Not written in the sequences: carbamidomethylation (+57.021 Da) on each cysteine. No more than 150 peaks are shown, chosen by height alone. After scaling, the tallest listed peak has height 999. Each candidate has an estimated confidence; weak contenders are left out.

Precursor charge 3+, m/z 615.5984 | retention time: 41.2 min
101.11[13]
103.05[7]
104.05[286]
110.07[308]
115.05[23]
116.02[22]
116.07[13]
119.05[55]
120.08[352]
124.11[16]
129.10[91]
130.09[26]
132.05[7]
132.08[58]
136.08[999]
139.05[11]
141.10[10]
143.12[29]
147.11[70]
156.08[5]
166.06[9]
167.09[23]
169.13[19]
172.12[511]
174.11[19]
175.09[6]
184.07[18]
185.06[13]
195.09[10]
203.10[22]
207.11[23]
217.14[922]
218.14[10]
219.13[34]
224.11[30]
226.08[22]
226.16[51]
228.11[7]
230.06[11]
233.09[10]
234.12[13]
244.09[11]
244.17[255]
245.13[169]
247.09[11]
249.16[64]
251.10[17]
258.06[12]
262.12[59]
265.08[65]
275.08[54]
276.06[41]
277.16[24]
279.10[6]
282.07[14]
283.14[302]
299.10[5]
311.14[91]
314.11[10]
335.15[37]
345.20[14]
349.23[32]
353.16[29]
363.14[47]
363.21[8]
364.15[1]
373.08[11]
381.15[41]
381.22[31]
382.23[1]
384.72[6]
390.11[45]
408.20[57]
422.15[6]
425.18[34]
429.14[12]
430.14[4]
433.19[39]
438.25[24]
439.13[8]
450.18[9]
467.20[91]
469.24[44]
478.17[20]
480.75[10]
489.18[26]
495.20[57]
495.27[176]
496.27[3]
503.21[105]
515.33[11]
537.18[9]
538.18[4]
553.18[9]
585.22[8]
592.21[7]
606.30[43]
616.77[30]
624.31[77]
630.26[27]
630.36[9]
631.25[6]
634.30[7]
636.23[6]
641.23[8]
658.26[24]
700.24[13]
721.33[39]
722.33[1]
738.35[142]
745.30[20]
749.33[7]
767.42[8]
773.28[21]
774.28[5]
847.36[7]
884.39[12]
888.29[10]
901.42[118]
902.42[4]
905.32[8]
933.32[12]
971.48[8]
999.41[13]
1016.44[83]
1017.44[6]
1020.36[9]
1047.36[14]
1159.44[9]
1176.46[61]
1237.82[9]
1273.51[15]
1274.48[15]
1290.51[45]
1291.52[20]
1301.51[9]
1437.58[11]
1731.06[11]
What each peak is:
- y1, 147.11
- y2, 244.17
- y3, 381.22
- y4, 438.25
- y5, 495.27
- y6, 624.31
- y7, 738.35
- y8, 901.42
- y9, 1016.44
- y11, 1290.51
- y12, 1437.58
- b2, 245.13
- b3, 408.20
- y1-H2O, 129.10
- y1-NH3, 130.09
- y2-H2O, 226.16
- y3-H2O, 363.21
- y6-H2O, 606.30
- y7-NH3, 721.33
- y8-NH3, 884.39
- y9-NH3, 999.41
- y10-NH3, 1159.44
- a2, 217.14
- int. GG, 115.05
- int. GH-CO, 167.09
- int. GH, 195.09
- int. NE-H2O, 226.08
- int. FN-CO, 234.12
- int. NE, 244.09
- int. NC-CO, 247.09
- int. IY-CO, 249.16
- int. DY-CO, 251.10
- int. FN, 262.12
- int. NC, 275.08
- int. CD, 276.06
- int. IY, 277.16
- int. DY, 279.10
- int. YF-CO, 283.14
- int. YF, 311.14
- int. EGGH, 381.15
- int. NCD, 390.11
- int. FNC, 422.15
- int. YFN, 425.18
- int. CDY, 439.13
- int. FNCD, 537.18
- immonium K, 101.11
- immonium M, 104.05
- immonium H, 110.07
- immonium F, 120.08
- immonium Y, 136.08
- a2 13C, 218.14
- y3 13C, 382.23
- y5 13C, 496.27
- int. FNCD 13C, 538.18
- y7-NH3 13C, 722.33
- y8 13C, 902.42
- y9 13C, 1017.44
- y11 13C, 1291.52
Call: MIYFNCDYNEGGHPK (prob. 99%)
PTMs: only the fixed ones
Formula: C81H113N21O25S2
Matched intensity: 72%
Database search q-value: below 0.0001
Observed mass: 1843.773 Da
Stretches of unproven order: M1-I2, N5-C6

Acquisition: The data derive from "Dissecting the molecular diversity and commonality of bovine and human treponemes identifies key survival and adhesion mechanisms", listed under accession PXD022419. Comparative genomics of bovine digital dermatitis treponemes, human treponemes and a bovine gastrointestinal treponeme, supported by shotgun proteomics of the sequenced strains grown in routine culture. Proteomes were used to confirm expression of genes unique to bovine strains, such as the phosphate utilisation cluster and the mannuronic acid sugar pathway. Sample conditions: material: cell pellet. Digest: trypsin. Instrument of acquisition: Q Exactive.